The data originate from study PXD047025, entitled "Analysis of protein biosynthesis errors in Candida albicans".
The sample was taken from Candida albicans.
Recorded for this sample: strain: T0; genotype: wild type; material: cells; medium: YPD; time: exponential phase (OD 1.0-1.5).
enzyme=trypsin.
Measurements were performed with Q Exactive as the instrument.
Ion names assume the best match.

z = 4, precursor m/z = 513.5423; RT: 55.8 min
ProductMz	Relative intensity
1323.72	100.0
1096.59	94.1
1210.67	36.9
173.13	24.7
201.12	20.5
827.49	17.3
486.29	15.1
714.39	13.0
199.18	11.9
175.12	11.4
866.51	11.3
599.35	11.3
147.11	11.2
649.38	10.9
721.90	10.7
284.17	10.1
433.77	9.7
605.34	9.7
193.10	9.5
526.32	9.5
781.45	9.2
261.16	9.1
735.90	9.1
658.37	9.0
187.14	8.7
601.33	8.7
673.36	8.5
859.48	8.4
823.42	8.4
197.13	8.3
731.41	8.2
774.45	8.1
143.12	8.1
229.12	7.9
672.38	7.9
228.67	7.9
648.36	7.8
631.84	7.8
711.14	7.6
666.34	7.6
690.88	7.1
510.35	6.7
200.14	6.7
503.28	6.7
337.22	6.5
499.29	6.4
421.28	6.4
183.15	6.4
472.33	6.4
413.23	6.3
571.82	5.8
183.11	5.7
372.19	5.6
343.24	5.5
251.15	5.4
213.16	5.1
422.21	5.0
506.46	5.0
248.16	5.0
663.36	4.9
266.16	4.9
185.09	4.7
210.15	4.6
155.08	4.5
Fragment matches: 147.11 (y1 +K), 284.17 (y2 +H), 510.35 (y4 +LI), 413.23 (b4), 526.32 (b5 +L), 1096.59 (b10), 605.34 (b11²⁺ +L), 1323.72 (b12 +N), 735.90 (b13²⁺ +F)
Call: [Carbamidomethyl]-RAAGLADRLDLNFALIHK (prob. 65%); alternatively none of these (prob. 35%)